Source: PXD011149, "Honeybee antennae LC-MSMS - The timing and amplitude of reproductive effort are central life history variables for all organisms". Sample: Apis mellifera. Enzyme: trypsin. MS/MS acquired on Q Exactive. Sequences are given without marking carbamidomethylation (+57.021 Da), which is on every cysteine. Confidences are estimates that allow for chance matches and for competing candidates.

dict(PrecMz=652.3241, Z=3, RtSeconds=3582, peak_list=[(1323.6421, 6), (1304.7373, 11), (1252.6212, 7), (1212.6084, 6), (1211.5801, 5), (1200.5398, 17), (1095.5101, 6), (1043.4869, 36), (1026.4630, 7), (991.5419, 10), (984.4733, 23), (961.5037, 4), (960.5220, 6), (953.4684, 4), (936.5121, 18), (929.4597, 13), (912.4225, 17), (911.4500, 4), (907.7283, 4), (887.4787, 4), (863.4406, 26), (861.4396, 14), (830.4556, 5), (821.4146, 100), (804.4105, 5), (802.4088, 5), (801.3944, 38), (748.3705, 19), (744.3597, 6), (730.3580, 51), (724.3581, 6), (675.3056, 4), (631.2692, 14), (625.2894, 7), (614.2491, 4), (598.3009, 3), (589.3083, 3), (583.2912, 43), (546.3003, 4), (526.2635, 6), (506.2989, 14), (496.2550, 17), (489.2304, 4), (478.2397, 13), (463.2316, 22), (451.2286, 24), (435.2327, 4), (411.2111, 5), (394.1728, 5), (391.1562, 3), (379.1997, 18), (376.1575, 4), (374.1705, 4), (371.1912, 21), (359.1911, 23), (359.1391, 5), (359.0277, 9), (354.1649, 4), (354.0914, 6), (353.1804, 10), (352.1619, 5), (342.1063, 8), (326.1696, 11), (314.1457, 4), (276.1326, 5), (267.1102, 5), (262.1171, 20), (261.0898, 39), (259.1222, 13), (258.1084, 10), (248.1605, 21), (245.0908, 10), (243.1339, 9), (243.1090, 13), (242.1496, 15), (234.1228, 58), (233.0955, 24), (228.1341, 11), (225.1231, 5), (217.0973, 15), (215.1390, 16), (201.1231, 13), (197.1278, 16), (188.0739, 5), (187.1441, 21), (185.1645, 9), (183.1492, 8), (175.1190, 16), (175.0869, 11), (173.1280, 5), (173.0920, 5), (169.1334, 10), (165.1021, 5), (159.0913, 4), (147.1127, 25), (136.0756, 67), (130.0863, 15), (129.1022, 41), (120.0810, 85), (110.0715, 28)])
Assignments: y1 (147.11) | y3 (359.19) | y4 (496.26) | y5 (625.29) | y6 (724.36) | y7 (821.41) | y7 2+ (411.21) | y8 (984.47) | b2 (261.09) | b3 (374.17) | b5 (631.27) | b6 (744.36) | y1-H2O (129.10) | y1-NH3 (130.09) | y4-H2O (478.24) | y6-NH3 2+ (354.16) | y9-NH3 (1095.51) | b5-NH3 (614.25) | b8-H2O (953.47) | a2 (233.10) | internal PVE (326.17) | internal ELQ-H2O (353.18) | internal ELQ (371.19) | internal PVEH (463.23) | internal YPVE (489.23) | internal PVEHPD (675.31) | H immonium (110.07) | Y immonium (136.08)
Peptide matches:
* MELQELVQYPVEHPDK | 0.99
Molecular formula: C87H135N21O28S | Monoisotopic mass: 1953.9506 Da | Precursor mass error: -0.1 ppm | Share of listed intensity explained: 37% | Backbone bonds with an ion: 11 of 15 | Protein: vesicle-fusing ATPase (409377, A0A7M7GVC8) | Protein positions: 484-499 | Precursor neutral mass: 1953.950 Da | Residues whose order the peaks leave open: M1-E2, Q4-E5, V7-Q8, P14-D15